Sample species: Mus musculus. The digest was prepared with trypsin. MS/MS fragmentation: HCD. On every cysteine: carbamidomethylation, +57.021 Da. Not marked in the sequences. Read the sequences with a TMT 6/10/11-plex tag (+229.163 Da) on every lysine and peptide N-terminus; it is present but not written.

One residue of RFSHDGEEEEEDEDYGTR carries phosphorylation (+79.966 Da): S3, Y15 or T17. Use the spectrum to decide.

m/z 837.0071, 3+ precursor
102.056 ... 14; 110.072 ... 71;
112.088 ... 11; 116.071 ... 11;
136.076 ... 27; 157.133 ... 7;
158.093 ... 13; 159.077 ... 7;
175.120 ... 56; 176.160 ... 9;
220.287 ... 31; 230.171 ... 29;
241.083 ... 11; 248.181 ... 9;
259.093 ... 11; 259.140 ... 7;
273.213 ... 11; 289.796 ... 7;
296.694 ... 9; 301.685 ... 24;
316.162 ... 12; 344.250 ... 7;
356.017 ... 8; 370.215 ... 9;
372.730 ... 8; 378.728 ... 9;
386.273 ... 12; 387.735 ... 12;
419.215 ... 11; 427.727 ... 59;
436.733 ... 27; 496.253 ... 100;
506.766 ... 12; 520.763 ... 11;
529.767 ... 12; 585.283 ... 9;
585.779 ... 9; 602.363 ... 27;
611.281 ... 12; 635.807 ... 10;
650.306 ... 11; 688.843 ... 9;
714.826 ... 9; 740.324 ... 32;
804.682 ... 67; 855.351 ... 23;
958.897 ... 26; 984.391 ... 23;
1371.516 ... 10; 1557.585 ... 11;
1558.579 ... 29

S3 bears the modification, and the peptide is RFS[Phospho]HDGEEEEEDEDYGTR. What is seen for y_4 at 496.253, y_6 at 740.324 and y_8 at 984.391 fits S3 and does not fit Y15. Placement on S3 fits y_4 at 496.253, y_6 at 740.324 and y_8 at 984.391; placement on T17 does not.

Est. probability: 99%
Fragment ions: 102.056 (immonium E); 110.072 (immonium H); 112.088 (immonium R-NH3); 136.076 (immonium Y); 158.093 (y_1-NH3); 159.077 (GT internal); 175.120 (y_1); 230.171 (whole tag); 241.083 (EE-H2O internal); 259.093 (EE internal); 259.140 (y_2-NH3); 301.685 (b_3-H3PO4^2); 316.162 (y_3-NH3); 370.215 (b_4-H3PO4^2); 386.273 (b_1); 427.727 (b_5-H3PO4^2); 496.253 (y_4); 520.763 (b_7-H3PO4^2); 585.283 (b_8-H3PO4^2); 602.363 (b_3-H3PO4); 611.281 (y_5); 740.324 (y_6); 855.351 (y_7); 984.391 (y_8); 1371.516 (y_11); 1557.585 (y_13)